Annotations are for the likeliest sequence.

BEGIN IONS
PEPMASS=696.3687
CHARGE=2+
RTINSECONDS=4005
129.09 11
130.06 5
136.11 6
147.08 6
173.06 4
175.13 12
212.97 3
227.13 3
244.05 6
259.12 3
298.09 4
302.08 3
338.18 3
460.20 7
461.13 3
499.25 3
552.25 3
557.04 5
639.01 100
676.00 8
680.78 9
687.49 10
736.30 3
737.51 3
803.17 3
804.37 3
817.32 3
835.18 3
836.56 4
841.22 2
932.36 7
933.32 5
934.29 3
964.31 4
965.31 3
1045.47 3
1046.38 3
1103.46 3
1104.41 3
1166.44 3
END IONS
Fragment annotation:
173.06,b2
175.13,y1
244.05,a3
259.12,y2-NH3
460.20,y4
557.04,b5
639.01,y11 2+
687.49,precursor-H2O 2+
736.30,y6
803.17,b7
817.32,y7-H2O
932.36,b8
933.32,b8 isotope
964.31,y8
965.31,y8 isotope
1045.47,b9
1103.46,y9-NH3
Rank 1: DGVREVFELATR - confident
Chemical formula: C60H98N18O20
Calculated monoisotopic mass: 1390.7205 Da
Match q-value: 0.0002

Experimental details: The sample is from Xenopus laevis. Conditions of this sample: material: egg extract; extract: biotinylated H3.3 N-terminal tail peptide pull-down, streptavidin beads. The enzyme used for digestion was trypsin. Spectra from Orbitrap Fusion, fragmentation method HCD. Fragments were measured at unit resolution, so match them within 0.5 m/z.